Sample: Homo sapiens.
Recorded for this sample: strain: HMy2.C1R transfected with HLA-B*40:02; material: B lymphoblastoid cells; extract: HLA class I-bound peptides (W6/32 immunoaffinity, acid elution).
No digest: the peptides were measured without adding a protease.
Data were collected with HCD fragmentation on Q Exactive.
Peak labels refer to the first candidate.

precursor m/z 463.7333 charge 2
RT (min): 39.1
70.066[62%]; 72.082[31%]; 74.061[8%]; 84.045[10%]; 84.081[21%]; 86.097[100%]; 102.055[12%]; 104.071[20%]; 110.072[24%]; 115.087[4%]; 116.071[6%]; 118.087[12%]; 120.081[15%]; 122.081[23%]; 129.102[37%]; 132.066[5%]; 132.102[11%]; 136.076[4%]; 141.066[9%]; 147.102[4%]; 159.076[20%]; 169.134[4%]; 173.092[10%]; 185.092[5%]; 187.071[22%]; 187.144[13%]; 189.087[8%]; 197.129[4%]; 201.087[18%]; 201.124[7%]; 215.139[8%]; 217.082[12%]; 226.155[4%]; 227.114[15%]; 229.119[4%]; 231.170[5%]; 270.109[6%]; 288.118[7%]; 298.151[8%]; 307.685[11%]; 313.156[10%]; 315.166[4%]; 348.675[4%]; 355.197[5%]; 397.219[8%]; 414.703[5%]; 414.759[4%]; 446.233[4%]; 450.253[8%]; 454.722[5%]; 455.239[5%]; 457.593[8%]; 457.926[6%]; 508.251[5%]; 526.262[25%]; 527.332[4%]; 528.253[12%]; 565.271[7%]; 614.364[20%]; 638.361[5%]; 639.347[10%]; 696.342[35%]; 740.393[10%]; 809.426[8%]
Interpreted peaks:
m/z 227.114: y2 +HA
m/z 298.151: y3 +A
m/z 397.219: y4 +V
m/z 526.262: y5 +E
m/z 639.347: y6 +I
m/z 740.393: y7 +T
m/z 187.071: b2 +GE
m/z 288.118: b3 +T
m/z 508.251: y5-18
m/z 270.109: b3-18
m/z 159.076: a2
m/z 454.722: parent-18^2
m/z 72.082: V immonium
m/z 74.061: T immonium
m/z 84.045: E-18 immonium
m/z 86.097: L/I immonium
m/z 102.055: E immonium
m/z 110.072: H immonium
Rank 1: GETIEVAHA
Match probability: 0.99
Modified residues: none; Chemical formula: C39H63N11O15; Precursor error: +1.7 ppm; Cleavages seen: 6 of 8; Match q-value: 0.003; Organism: Homo sapiens; Order not fixed by the main ion series: G1-E2, H8-A9